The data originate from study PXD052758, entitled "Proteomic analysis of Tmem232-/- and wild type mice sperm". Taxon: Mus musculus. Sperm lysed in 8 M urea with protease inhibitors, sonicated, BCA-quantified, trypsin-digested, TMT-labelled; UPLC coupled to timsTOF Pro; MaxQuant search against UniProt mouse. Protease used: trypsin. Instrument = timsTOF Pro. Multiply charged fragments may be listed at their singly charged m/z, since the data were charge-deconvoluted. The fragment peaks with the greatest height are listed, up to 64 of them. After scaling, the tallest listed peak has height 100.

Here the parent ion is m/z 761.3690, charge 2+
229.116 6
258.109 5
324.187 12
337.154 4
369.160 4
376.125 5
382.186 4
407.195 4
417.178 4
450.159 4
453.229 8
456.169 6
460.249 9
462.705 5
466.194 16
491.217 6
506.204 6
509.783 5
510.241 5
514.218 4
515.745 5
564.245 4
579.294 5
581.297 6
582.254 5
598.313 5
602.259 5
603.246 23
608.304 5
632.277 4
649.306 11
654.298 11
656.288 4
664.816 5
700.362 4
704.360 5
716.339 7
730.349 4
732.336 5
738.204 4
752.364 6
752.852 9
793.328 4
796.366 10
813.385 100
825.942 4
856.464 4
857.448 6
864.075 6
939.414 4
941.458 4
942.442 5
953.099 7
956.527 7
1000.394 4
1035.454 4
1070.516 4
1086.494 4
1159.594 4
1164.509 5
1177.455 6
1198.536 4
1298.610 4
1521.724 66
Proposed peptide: (-17.03)-QLVEQQPIHMC(+57.02)R
Posterior probability: 99%
Modified residues: cyclisation to pyroglutamate on the N-terminus and carbamidomethylation on C11
Elemental formula: C64H104N20O19S2
Calculated monoisotopic mass: 1520.7228 Da
Precursor error: +0.4 ppm
Intensity explained: 58%
Bond coverage: 8 of 11
From protein: Radial spoke head protein 6 homolog A (Rsph6a, Q8CDR2)
Protein positions: 323-334
Species: Mus musculus
Neutral mass: 1520.723 Da
Order taken from the database: Q1-L2, M10-R12
Annotated peaks: 466.194 [y_3], 603.246 [y_4], 716.339 [y_5], 813.385 [y_6], 407.195 [y_6 2+], 941.458 [y_7], 1198.536 [y_9], 649.306 [y_10 2+], 324.187 [b_3], 453.229 [b_4], 581.297 [b_5], 796.366 [y_6-NH3], 462.705 [y_7-NH3 2+], 752.364 [precursor-H2O 2+], 752.852 [precursor-NH3 2+], 1521.724 [precursor], 229.116 [int VE], 258.109 [int EQ], 382.186 [int IHM]